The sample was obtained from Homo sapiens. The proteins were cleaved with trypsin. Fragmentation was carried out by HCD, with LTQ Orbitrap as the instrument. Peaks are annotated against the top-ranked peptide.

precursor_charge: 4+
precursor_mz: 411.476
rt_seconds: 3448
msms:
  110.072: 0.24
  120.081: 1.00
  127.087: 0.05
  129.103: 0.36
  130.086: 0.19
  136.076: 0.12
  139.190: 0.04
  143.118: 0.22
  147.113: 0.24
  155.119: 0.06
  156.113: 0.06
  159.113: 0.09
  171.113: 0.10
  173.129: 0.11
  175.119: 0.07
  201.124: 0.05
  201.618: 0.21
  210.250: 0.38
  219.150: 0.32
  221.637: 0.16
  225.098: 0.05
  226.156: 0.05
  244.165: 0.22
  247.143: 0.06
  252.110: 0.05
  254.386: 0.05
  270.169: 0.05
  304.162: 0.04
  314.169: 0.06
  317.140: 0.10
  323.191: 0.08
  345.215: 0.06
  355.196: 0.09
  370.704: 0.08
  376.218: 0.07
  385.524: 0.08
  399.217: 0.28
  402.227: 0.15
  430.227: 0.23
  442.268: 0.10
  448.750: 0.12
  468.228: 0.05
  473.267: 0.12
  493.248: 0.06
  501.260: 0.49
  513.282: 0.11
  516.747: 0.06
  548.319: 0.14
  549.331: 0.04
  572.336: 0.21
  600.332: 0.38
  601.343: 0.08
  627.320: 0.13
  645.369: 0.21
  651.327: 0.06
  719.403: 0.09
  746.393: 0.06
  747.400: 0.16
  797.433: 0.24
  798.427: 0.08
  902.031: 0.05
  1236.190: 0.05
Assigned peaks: 147.113 (y1); 376.218 (y4); 513.282 (y5); 627.320 (y6); 314.169 (y6++); 370.704 (y7++); 797.433 (y8); 399.217 (y8++); 448.750 (y9++); 317.140 (b2); 430.227 (b3); 501.260 (b4); 600.332 (b5); 747.400 (b6); 129.103 (y1-H2O); 130.086 (y1-NH3); 201.124 (y2-NH3); 402.227 (a3); 473.267 (a4); 572.336 (a5); 719.403 (a6); 143.118 (int AV-CO); 171.113 (int AV); 219.150 (int VF-CO); 247.143 (int VF); 252.110 (int NH); 110.072 (Imm-H); 120.081 (Imm-F)
Sequences that fit:
- RC[Carbamidomethyl]IAVFVGINHASAK (confidence 99%)
PTMs: carbamidomethylation on C2 | Formula: C72H119N23O19S | Calculated mass: 1641.8773 Da | Explained intensity: 65% | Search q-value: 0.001 | Source protein: Insulin-induced gene 1 protein (INSIG1, O15503) | Position in protein: 166-180 | Organism: Homo sapiens | Termini: one end was not made by the enzyme | Order not fixed by the main ion series: R1-C2, A12-A14